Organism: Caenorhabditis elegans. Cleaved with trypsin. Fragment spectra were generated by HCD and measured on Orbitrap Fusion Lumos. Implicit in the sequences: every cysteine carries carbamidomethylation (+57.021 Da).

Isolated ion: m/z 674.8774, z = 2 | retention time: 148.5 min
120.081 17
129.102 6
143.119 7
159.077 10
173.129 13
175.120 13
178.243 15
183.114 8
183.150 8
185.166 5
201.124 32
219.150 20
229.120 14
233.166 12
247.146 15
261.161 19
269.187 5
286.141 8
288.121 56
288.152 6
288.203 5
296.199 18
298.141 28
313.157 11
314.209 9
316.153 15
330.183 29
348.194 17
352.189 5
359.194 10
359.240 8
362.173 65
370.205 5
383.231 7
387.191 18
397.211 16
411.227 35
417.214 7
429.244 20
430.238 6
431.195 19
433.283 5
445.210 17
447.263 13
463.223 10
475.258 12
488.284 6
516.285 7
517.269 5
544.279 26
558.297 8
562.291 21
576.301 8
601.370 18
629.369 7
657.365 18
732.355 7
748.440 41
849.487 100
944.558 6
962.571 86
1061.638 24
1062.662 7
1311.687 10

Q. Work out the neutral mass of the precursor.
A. Subtract 1.00728 from the m/z and multiply the result by 2: 1347.740 Da.

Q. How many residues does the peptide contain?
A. The peptide has 12 residues.

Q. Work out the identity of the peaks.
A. 175.12 = y1 +R | 288.20 = y2 +I | 359.24 = y3 +A | 488.28 = y4 +E | 601.37 = y5 +I | 748.44 = y6 +F | 849.49 = y7 +T | 962.57 = y8 +L | 1061.64 = y9 +V | 159.08 = b2 +TG | 288.12 = b3 +E | 387.19 = b4 +V | 944.56 = y8-H2O | 359.19 = a4 | 286.14 = internal GEV | 296.20 = internal VLT-H2O | 314.21 = internal VLT | 120.08 = Imm-F

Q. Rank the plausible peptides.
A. TGEVLTFIEAIR
Probability: 99%

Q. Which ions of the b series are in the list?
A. b2, b3 and b4.

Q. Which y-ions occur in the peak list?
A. y1, y2, y3, y4, y5, y6, y7, y8 and y9.

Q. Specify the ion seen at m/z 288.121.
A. m/z 288.121 is b3: the first 3 residues (TGE), charge 1+.